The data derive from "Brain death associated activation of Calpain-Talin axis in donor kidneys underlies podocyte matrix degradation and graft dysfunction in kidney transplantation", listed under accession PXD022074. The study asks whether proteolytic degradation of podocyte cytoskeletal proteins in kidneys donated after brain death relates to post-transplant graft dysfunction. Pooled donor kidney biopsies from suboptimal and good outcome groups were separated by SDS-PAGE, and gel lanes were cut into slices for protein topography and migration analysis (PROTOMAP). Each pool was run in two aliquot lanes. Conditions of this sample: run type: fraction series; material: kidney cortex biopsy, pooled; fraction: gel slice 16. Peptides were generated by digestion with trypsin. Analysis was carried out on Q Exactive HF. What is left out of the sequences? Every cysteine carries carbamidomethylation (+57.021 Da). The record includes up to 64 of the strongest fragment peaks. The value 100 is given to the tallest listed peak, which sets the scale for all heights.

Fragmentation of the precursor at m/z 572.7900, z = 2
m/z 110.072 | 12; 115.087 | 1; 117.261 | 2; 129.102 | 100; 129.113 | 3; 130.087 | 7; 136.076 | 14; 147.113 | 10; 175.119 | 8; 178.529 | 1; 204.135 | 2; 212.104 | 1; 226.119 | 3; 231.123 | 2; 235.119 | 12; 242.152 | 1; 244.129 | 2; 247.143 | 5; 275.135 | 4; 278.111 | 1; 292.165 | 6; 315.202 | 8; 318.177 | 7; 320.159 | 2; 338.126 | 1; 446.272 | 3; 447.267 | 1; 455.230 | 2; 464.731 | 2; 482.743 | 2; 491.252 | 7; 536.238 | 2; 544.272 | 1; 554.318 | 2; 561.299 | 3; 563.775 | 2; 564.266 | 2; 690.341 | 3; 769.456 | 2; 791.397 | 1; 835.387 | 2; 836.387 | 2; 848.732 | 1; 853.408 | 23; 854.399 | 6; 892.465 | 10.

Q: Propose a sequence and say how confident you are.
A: YKYEDKNGK
P(correct): 0.90

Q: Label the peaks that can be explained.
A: y1-H2O = 129.102, y7 = 853.408, immonium Y = 136.076, y1 = 147.113, y8++ = 491.252, y1-NH3 = 130.087, y3 = 318.177, b2 = 292.165, b2-NH3 = 275.135, y6 = 690.341, y4 = 446.272, y5 = 561.299, y7-NH3 = 836.387, b3 = 455.230, y8-NH3++ = 482.743, y2 = 204.135, internal-KYED = 536.238, precursor-H2O++ = 563.775, precursor-NH3++ = 564.266, y7-H2O = 835.387, y5-NH3 = 544.272